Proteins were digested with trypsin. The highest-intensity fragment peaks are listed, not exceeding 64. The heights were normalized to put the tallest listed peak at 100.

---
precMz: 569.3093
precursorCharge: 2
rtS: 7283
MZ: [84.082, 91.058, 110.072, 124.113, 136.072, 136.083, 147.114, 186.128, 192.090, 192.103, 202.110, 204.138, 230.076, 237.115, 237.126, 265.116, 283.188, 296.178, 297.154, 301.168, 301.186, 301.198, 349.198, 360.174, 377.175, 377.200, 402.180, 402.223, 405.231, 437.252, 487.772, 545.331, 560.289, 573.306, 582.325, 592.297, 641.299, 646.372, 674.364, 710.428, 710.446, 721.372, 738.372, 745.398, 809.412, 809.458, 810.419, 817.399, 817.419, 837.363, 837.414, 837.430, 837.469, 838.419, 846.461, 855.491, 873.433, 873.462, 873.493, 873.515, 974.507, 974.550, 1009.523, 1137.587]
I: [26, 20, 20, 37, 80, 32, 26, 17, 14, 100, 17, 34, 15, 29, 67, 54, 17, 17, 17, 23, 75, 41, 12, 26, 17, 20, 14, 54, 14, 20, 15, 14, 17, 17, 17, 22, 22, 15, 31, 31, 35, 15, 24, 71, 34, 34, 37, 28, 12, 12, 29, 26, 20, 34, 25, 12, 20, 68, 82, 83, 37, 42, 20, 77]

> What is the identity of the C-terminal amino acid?
K, lysine.

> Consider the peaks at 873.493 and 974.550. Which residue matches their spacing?
For a gap of 101.057, the match is threonine (T), with residue mass 101.048.

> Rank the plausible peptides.
YTYGRPVPGK
P(correct): 99%
Other possibilities: n/a

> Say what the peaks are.
147.11 [y1]; 204.14 [y2]; 301.19 [y3]; 710.43 [y7]; 873.49 [y8]; 437.25 [y8++]; 974.55 [y9]; 487.77 [y9++]; 265.12 [b2]; 641.30 [b5]; 738.37 [b6]; 837.43 [b7]; 186.13 [y2-H2O]; 974.51 [b9-NH3]; 136.07 [a1]; 237.13 [a2]; 560.29 [precursor-H2O++]; 377.20 [internal-YGR]; 84.08 [Imm-K-NH3]